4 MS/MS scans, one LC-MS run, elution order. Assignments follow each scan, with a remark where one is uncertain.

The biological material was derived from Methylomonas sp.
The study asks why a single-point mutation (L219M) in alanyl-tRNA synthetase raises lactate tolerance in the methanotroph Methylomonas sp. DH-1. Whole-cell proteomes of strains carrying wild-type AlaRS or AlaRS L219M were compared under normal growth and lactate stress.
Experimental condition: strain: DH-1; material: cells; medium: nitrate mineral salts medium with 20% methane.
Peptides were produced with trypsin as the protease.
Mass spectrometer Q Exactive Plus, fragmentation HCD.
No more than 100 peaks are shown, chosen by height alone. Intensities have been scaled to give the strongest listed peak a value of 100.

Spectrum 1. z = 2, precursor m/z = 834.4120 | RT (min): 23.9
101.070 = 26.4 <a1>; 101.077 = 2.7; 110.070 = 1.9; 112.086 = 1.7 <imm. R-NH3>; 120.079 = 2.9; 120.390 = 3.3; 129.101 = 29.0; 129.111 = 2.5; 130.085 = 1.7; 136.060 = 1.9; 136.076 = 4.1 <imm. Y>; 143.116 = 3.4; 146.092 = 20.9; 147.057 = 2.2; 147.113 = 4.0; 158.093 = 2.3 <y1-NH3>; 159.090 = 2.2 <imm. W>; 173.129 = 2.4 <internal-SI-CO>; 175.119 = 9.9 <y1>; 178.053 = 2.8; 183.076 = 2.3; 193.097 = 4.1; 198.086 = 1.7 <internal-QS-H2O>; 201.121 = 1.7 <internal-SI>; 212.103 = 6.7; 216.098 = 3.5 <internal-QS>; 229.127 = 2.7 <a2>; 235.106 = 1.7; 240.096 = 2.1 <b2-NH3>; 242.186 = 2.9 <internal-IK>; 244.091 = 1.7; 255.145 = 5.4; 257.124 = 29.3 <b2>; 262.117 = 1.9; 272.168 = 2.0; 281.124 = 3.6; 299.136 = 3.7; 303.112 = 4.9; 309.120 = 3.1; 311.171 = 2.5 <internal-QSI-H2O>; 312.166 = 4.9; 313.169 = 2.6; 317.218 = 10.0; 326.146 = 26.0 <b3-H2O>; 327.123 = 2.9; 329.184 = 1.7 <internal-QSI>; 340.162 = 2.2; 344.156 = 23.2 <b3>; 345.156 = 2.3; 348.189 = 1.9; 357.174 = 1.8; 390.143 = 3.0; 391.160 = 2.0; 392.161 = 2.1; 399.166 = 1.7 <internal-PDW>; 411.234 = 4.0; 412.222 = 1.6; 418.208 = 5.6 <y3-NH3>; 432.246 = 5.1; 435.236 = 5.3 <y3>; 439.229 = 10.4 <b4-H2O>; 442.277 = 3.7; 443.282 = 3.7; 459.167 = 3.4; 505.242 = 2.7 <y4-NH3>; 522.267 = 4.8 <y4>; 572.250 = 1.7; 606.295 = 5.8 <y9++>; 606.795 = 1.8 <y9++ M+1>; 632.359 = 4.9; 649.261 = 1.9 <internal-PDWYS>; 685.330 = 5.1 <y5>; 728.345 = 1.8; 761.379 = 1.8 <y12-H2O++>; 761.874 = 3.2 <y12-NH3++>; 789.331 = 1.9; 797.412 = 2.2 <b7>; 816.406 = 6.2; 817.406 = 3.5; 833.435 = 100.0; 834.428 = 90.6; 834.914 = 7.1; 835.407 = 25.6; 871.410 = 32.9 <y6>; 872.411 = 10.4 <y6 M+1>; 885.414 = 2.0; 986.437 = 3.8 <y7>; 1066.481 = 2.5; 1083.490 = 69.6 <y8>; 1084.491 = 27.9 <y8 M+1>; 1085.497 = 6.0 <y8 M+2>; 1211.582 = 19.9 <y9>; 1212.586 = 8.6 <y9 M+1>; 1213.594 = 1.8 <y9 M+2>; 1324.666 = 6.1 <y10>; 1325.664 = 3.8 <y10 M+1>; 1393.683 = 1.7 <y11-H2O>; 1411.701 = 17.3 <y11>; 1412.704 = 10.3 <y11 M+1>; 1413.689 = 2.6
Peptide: [+57.0215]-AQSIKPDWYSPYR
Conf.: moderate

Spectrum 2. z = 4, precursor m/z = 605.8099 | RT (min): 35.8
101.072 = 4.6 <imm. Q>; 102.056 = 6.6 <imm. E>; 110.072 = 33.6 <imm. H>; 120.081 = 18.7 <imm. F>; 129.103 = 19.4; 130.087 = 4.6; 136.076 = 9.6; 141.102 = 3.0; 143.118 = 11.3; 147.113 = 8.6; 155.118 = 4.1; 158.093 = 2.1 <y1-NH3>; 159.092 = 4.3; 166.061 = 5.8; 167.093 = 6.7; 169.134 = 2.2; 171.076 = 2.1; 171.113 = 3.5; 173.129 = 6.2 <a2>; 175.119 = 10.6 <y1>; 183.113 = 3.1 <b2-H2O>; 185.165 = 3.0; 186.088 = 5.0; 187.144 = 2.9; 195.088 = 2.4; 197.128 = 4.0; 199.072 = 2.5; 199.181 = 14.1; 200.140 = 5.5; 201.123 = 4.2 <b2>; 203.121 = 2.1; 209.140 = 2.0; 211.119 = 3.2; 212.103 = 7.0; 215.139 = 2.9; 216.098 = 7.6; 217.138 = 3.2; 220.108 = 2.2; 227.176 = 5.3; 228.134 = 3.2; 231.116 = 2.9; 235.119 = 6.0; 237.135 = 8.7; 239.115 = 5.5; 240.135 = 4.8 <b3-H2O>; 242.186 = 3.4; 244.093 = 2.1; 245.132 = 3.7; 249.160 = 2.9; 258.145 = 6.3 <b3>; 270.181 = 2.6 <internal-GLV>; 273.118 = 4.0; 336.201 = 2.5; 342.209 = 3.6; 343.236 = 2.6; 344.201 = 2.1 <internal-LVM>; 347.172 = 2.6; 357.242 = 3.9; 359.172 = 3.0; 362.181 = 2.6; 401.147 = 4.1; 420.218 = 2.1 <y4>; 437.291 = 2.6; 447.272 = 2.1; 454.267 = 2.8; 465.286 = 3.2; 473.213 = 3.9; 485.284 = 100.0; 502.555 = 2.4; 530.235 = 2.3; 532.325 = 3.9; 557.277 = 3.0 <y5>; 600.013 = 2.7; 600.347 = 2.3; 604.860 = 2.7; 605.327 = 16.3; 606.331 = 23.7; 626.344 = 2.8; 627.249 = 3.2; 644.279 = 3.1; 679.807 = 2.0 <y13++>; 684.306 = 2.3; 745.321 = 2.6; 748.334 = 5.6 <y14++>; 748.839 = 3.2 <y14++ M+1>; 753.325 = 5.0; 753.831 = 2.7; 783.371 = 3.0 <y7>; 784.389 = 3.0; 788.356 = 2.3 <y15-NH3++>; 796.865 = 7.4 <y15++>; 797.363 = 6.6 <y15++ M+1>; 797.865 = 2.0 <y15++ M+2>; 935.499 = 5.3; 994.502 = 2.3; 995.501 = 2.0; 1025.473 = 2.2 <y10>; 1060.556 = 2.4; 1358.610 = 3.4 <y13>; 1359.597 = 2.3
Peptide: LSGLVMLLPHGFEGQGPEHSSAR isolated at M+1
Conf.: very high
Calculated monoisotopic mass: 2418.2114 Da
Share of listed intensity explained: 25%
Stretches of unproven order: L1-S2, L4-L8, G11-E13, G14-G16, P17-E18, S20-A22

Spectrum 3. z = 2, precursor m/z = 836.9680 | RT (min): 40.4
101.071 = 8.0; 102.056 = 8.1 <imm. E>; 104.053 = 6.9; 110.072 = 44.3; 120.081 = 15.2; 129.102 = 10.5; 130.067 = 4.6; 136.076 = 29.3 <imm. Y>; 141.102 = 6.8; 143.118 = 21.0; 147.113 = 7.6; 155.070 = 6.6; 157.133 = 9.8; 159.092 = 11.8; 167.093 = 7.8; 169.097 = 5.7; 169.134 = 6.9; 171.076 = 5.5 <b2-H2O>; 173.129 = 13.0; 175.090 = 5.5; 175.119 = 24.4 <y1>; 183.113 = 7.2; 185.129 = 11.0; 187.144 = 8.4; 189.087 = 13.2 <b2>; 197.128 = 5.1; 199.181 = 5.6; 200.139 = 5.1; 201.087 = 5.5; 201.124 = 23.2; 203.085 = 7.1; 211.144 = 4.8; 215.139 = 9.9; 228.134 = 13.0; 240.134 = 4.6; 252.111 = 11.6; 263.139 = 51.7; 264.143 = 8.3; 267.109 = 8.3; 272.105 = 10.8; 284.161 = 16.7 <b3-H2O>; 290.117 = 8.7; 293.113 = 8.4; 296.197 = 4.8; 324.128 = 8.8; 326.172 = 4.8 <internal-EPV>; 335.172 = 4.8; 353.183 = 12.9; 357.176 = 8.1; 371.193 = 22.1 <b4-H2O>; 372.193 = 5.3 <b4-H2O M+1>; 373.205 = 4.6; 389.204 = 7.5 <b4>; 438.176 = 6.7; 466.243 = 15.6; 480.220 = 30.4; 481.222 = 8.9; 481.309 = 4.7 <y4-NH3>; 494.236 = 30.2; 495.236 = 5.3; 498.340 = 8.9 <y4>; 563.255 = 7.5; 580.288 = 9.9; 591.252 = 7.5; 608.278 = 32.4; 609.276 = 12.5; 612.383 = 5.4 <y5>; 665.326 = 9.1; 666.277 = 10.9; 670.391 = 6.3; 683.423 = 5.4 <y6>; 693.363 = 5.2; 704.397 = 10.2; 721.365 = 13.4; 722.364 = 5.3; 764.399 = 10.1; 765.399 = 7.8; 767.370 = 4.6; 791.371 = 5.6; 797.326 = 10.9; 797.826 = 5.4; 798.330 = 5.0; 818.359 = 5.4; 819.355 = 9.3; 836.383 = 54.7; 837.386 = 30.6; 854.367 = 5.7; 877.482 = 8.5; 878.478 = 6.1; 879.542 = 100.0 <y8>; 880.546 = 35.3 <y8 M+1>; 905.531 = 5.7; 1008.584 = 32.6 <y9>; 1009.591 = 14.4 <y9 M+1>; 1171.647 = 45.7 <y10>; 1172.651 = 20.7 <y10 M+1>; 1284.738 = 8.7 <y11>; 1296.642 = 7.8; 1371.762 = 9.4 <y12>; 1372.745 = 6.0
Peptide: STLSLYEPVANPLLR
Conf.: very high
Calculated monoisotopic mass: 1671.9196 Da
Precursor mass error: +1.1 ppm
Share of listed intensity explained: 33%
Stretches of unproven order: S1-T2, P8-V9, P12-L14

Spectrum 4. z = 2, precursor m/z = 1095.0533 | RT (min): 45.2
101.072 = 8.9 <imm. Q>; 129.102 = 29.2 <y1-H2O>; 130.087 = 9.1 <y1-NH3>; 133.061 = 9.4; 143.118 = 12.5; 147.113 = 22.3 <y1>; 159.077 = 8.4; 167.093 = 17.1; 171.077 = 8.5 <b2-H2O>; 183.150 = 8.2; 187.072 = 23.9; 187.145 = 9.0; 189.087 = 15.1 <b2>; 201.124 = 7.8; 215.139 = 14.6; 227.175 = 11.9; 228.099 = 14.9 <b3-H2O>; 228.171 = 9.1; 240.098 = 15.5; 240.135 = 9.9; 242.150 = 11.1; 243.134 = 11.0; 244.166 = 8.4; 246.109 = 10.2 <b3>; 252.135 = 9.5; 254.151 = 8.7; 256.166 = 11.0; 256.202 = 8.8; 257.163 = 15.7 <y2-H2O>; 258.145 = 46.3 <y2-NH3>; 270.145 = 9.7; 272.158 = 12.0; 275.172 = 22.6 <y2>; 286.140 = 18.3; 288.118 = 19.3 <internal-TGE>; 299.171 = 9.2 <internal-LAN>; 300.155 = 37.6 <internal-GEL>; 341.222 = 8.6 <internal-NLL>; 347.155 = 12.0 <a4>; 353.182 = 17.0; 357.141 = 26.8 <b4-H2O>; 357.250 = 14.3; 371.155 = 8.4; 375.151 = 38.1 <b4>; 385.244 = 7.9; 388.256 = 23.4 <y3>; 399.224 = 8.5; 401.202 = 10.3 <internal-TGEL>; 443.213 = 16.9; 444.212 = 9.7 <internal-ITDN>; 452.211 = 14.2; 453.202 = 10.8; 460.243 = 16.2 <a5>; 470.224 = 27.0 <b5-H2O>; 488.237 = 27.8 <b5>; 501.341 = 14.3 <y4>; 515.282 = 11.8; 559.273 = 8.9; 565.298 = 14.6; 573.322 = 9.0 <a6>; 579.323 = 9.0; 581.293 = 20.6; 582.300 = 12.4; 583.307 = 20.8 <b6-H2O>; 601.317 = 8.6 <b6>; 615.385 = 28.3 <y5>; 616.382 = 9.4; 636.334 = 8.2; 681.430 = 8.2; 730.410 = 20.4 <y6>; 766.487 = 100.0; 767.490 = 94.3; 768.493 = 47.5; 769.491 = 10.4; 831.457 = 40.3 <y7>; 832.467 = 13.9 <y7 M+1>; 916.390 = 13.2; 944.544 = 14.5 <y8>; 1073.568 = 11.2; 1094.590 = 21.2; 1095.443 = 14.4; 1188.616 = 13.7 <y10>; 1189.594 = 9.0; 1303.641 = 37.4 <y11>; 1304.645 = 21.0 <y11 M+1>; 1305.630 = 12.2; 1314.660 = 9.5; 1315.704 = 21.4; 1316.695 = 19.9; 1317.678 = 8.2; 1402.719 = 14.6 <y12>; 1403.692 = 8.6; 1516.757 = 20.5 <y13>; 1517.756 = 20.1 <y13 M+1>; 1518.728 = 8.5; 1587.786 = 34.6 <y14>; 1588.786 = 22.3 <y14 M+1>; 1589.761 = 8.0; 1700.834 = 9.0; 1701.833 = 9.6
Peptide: STGELLANVN[+0.9840]DEITDNLLQK isolated at M+1
Conf.: high
Calculated monoisotopic mass: 2187.0907 Da
Share of listed intensity explained: 48%
Stretches of unproven order: S1-T2, D11-E12